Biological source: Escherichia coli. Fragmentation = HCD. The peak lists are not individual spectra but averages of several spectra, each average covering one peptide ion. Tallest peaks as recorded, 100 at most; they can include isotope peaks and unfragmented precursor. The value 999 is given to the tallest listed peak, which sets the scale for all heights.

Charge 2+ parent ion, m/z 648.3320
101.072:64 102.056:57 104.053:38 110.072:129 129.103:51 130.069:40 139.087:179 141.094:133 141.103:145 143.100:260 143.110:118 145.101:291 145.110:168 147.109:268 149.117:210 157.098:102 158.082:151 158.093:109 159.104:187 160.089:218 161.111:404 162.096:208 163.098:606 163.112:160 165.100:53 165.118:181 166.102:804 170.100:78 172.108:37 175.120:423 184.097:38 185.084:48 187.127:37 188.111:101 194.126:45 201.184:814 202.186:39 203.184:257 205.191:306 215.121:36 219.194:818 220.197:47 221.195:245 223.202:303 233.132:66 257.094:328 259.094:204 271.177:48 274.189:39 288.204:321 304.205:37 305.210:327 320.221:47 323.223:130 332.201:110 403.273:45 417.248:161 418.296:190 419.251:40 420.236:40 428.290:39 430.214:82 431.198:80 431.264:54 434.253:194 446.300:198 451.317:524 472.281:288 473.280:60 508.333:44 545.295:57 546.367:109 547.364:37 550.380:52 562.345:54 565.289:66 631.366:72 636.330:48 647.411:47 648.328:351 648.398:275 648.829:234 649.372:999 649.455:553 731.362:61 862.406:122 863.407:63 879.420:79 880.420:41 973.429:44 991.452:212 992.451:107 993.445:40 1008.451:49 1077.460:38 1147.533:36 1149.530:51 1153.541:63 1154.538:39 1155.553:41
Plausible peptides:
  (itraq8)-EMAQDELR (90%)
Modifications: an iTRAQ 8-plex tag on the N-terminus
Elemental formula: C46[13C]7H90N15[15N]O19S
Intensity explained: 19%
Bonds covered: 6 of 7
Protein: Peptide chain release factor RF1 (prfA, P0A7I0)
Location: 76-83
Taxon: Escherichia coli
Order not shown by the fragments: Q4-D5
Peak identities: imm(Q) at 101.072 | imm(E) at 102.056 | imm(M) at 104.053 | y1-NH3 at 158.093 | y1 at 175.120 | y2-NH3 at 271.177 | y2 at 288.204 | tag ion at 305.210 | y3 at 417.248 | b1 at 434.253 | b2 at 565.289 | b3 at 636.330 | precursor^2 at 648.328 | precursor^2 M+1 at 648.829 | y6 at 731.362 | y7 at 862.406 | y7 M+1 at 863.407 | b5 at 879.420 | b5 M+1 at 880.420 | b6-NH3 at 991.452 | b6-NH3 M+1 at 992.451 | b6-NH3 M+2 at 993.445 | b6 at 1008.451